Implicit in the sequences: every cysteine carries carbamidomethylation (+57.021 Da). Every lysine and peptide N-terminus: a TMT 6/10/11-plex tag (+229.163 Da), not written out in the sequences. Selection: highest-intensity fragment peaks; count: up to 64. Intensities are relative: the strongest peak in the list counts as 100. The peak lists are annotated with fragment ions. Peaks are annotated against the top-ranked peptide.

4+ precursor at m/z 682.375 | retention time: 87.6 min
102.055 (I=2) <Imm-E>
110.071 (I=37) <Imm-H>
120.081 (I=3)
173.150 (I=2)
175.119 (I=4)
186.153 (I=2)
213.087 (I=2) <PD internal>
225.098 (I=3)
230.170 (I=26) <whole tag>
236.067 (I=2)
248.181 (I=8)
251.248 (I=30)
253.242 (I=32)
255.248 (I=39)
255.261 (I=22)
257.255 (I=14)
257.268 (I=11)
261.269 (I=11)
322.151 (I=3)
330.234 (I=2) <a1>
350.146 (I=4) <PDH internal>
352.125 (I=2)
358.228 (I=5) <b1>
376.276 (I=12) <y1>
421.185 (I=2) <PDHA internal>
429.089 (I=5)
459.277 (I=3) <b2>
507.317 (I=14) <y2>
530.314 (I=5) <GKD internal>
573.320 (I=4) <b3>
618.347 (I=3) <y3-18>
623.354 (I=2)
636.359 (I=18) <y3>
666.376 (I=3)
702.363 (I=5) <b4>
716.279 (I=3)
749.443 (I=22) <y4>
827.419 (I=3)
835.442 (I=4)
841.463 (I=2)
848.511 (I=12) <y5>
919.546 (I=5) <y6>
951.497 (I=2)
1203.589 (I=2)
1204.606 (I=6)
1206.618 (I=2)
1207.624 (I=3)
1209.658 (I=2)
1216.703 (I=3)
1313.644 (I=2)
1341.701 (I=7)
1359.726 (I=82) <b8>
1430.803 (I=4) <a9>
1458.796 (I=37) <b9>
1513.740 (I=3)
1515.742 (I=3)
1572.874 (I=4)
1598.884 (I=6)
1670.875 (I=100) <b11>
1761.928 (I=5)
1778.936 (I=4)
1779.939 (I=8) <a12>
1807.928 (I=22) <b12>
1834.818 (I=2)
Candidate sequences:
1. QTNEQGKDVPDHAVLEMK: 0.99
Modifications: only the fixed ones
Explained intensity: 62%
Bonds covered: 13 of 17
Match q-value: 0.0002
Order not fixed by the main ion series: Q5-D8, P10-D11

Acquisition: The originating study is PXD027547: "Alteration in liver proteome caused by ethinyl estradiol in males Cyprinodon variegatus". Sample organism: Cyprinodon variegatus. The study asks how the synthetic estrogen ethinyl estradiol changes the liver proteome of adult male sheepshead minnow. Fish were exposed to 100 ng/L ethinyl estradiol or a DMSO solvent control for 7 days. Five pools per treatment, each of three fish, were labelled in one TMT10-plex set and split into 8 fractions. The peptides result from digestion with trypsin. Acquired on LTQ Orbitrap Elite.